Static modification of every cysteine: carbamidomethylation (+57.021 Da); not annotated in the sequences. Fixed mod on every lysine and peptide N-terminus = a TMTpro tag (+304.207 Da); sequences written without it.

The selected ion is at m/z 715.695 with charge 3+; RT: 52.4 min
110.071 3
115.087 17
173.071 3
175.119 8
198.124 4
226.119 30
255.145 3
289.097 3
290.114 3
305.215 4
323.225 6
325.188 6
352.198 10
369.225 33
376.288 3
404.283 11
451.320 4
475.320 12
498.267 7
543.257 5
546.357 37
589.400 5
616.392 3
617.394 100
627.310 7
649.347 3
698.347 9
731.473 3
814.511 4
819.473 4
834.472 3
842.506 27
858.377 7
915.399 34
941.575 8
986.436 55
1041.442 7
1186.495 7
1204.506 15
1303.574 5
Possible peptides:
1. VAAAPQVW[+31.9898]AGCAEEPPR | 90%
Molecular formula: C87[13C]7H146N24[15N]2O29S | Bonds covered: 14 of 16 | Order not shown by the fragments: P5-Q6
Assigned peaks:
110.071 3 unassigned
115.087 17 unassigned
173.071 3 unassigned
175.119 8 y1
198.124 4 internal-PQ-CO
226.119 30 internal-PQ
255.145 3 y2-NH3
289.097 3 internal-AGC
290.114 3 internal-W[+31.9898]A
305.215 4 tag ion
323.225 6 unassigned
325.188 6 internal-PQV
352.198 10 y3-NH3
369.225 33 y3
376.288 3 a1
404.283 11 b1
451.320 4 unassigned
475.320 12 b2
498.267 7 y4
543.257 5 internal-PQVW[+31.9898]
546.357 37 b3
589.400 5 a4
616.392 3 unassigned
617.394 100 b4
627.310 7 y5
649.347 3 unassigned
698.347 9 y6
731.473 3 unassigned
814.511 4 a6
819.473 4 unassigned
834.472 3 unassigned
842.506 27 b6
858.377 7 y7
915.399 34 y8
941.575 8 b7
986.436 55 y9
1041.442 7 unassigned
1186.495 7 y10-H2O
1204.506 15 y10
1303.574 5 y11

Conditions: Sampled organism(s): Rattus norvegicus. Sample conditions: material: hippocampus; time: aged (70 weeks old at start); tmt mix: ethanol gavage and water gavage rats; fraction: 20. The peptides come from proteins digested with trypsin. What were the spectra measured on? Q Exactive HF.